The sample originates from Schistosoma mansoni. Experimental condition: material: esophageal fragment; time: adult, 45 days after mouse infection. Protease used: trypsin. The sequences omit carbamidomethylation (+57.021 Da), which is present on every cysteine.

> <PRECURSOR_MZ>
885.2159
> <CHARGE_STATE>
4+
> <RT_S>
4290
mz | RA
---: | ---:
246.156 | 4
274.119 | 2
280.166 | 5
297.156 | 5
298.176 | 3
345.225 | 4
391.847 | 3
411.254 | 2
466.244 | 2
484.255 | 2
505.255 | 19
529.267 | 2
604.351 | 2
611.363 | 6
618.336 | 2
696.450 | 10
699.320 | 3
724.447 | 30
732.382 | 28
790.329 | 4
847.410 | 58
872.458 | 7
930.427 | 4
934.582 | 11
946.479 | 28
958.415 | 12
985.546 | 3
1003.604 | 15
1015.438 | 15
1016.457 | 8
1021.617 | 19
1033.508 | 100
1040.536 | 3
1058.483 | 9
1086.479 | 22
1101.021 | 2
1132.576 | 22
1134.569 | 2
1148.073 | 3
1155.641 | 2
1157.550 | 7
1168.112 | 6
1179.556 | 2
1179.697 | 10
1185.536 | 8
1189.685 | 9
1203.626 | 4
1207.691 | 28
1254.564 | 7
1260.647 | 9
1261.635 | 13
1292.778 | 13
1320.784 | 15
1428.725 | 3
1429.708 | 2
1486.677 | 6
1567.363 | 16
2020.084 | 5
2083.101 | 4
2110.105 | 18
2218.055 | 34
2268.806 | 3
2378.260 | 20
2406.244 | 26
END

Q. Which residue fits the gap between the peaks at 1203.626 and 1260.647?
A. The spacing comes out at 57.021. That corresponds to glycine (G), residue mass 57.021.

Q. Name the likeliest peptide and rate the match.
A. VGRGLQIPLSWIPGRDGFCPAGAVSVDNICVAR (confidence 0.99)

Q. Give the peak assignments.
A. 246.156 -> y2; 274.119 -> internal SW; 280.166 -> internal PLS-H2O; 297.156 -> internal PAGA; 298.176 -> internal PLS; 345.225 -> y3; 411.254 -> b8++; 484.255 -> internal PLSW; 505.255 -> y4; 604.351 -> b11++; 611.363 -> b6; 618.336 -> y5; 696.450 -> a7; 724.447 -> b7; 732.382 -> y6; 847.410 -> y7; 934.582 -> b9; 946.479 -> y8; 1003.604 -> b10-H2O; 1021.617 -> b10; 1033.508 -> y9; 1101.021 -> y21-NH3++; 1132.576 -> y10; 1157.550 -> y22-NH3++; 1168.112 -> b22++; 1179.697 -> a11; 1189.685 -> b11-H2O; 1203.626 -> y11; 1207.691 -> b11; 1260.647 -> y12; 1292.778 -> a12; 1320.784 -> b12; 1428.725 -> y14; 2110.105 -> b19; 2218.055 -> y21; 2378.260 -> a23; 2406.244 -> b23

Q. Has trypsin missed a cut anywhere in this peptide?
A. The peptide has 2, after R3 and R15.

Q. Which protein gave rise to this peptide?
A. DUF3421 domain-containing protein (A0A3Q0KSA4), residues 4 to 36.

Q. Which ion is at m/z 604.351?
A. Ion b11++ is the peak at m/z 604.351: the first 11 residues (VGRGLQIPLSW), charge 2+.